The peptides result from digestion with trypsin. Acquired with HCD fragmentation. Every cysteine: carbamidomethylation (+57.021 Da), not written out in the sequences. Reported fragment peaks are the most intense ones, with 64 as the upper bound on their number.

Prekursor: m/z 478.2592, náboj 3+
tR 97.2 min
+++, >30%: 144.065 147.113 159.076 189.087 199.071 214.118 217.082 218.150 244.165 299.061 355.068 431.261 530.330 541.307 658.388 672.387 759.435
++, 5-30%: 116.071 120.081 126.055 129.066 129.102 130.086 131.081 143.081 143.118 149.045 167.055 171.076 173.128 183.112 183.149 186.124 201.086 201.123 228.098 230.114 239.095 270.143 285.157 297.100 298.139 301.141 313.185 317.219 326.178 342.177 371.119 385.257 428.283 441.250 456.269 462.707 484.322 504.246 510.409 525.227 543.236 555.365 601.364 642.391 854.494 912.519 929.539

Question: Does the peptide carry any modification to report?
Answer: No, there is none to report.

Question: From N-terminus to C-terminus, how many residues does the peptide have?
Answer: The peptide is 15 residues long.

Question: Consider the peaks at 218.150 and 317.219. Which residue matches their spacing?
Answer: A residue mass of 99.068, that of valine (V), matches the observed gap of 99.069.

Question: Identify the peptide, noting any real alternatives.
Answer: DTVSTGLTGAVNVAK 99%

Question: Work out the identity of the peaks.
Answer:
147.113: y1
218.150: y2
317.219: y3
431.261: y4
530.330: y5
601.364: y6
658.388: y7
759.435: y8
929.539: y10
217.082: b2
129.102: y1-H2O
130.086: y1-NH3
201.123: y2-NH3
912.519: y10-NH3
456.269: y10-H2O 2+
199.071: b2-H2O
298.139: b3-H2O
543.236: b6-H2O
189.087: a2
129.066: int(GA)
131.081: int(TG-CO)
159.076: int(TG)
186.124: int(VN-CO)
214.118: int(VN)
230.114: int(TGA)
285.157: int(AVN)
313.185: int(VNV)
342.177: int(GAVN)

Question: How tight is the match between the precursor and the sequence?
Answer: Since the calculated m/z is 478.2596, the error works out to -0.8 ppm.

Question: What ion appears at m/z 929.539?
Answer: The peak at m/z 929.539 is assigned to y10, which represents the last 10 residues (GLTGAVNVAK), charge 1+.

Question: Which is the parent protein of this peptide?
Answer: Perilipin-4 (PLIN4, Q96Q06), residues 170 to 184.